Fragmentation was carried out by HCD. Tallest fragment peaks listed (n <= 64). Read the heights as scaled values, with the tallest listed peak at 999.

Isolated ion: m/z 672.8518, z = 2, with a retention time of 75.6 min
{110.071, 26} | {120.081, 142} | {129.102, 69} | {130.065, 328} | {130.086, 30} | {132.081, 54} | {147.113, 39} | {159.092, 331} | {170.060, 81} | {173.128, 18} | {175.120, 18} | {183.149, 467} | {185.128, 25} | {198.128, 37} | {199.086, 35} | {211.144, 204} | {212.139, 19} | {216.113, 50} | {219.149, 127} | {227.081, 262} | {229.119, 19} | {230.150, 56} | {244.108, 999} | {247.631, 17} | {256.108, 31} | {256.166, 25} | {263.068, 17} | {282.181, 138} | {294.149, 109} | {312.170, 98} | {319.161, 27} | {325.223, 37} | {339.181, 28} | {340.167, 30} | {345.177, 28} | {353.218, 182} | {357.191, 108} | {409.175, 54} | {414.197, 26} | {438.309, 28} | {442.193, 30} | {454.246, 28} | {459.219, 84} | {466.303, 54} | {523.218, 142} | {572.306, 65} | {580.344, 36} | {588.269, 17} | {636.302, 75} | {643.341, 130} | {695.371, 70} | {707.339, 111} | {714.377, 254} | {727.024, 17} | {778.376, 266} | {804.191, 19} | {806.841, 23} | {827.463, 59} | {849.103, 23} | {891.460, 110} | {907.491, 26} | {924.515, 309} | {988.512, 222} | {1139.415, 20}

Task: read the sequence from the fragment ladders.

Charge 2+ and m/z 672.8518 put the neutral mass of the precursor at 1343.689 Da.

Stepping through the y ions from the C-terminus, beginning from water plus a proton (19.018):
y1 147.113: +128.095 = K
y2 294.149: +147.036 = M(+15.99)
y3 409.175: +115.026 = D
y4 523.218: +114.043 = N
y5 636.302: +113.084 = L/I
y6 707.339: +71.037 = A
y7 778.376: +71.037 = A
y8 891.460: +113.084 = L/I
y9 988.512: +97.052 = P
How far from the last y ion to MH+? 356.18 = a stretch of undetermined residues

b series (read from the N-terminus; start 1.007, a proton):
b2 244.108: +243.101 = a gap (could be D + Q, or E + N, or G + W, in either order)
b3 357.191: +113.083 = L/I
b4 454.246: +97.055 = P

The steps fix (243.101 Da)LPLAALNDM[+15.9949]K, where a mass stands for residues that they leave open. I and L are not distinguished.

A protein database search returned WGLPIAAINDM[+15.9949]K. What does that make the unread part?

243.101 = WG (calculated 243.101)
Total: 1343.691 Da calculated, 1343.689 Da from the precursor.

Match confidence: confident
Fragment annotation:
147.113 → y1
294.149 → y2
409.175 → y3
523.218 → y4
636.302 → y5
707.339 → y6
778.376 → y7
891.460 → y8
988.512 → y9
244.108 → b2
357.191 → b3
454.246 → b4
129.102 → y1-H2O
130.086 → y1-NH3
230.150 → y2-CH4SO
345.177 → y3-CH4SO
459.219 → y4-CH4SO
572.306 → y5-CH4SO
643.341 → y6-CH4SO
714.377 → y7-CH4SO
827.463 → y8-CH4SO
924.515 → y9-CH4SO
339.181 → b3-H2O
216.113 → a2
183.149 → int(LP-CO)
185.128 → int(IA)
211.144 → int(LP)
256.166 → int(IAA)
263.068 → int(DM[+15.9949])
282.181 → int(PIA)
353.218 → int(PIAA)
414.197 → int(AIND)
466.303 → int(PIAAI)
580.344 → int(PIAAIN)
159.092 → imm W